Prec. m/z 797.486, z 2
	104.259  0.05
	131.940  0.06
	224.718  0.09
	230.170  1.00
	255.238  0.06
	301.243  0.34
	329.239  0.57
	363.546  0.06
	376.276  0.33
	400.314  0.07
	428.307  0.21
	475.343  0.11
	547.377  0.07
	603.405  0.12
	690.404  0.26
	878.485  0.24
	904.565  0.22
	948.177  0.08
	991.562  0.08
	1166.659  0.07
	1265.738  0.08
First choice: (tmt)-VVFDTSLQVK(tmt) (confidence 0.99)
Theoretical neutral mass: 1592.9543 Da
Explained intensity: 90%
Backbone bonds with an ion: 7 of 9
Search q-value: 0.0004
Species: Homo sapiens
Precursor neutral mass: 1592.957 Da
Peptide ends: one end was not made by the enzyme
Stretches of unproven order: F3-D4, T5-S6
Peak assignments: 376.276 y1 | 475.343 y2 | 603.405 y3 | 904.565 y6 | 1166.659 y8 | 1265.738 y9 | 329.239 b1 | 428.307 b2 | 690.404 b4 | 878.485 b6 | 991.562 b7 | 301.243 a1 | 400.314 a2 | 547.377 a3 | 230.170 whole tag

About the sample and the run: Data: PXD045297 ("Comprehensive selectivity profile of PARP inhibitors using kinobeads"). This one is from Homo sapiens. The sample: material: lysate mix of HEK293, K-562, HepG2 cells and placenta; method: kinobeads pull-down, TMT labelled. Protease for the digest: trypsin.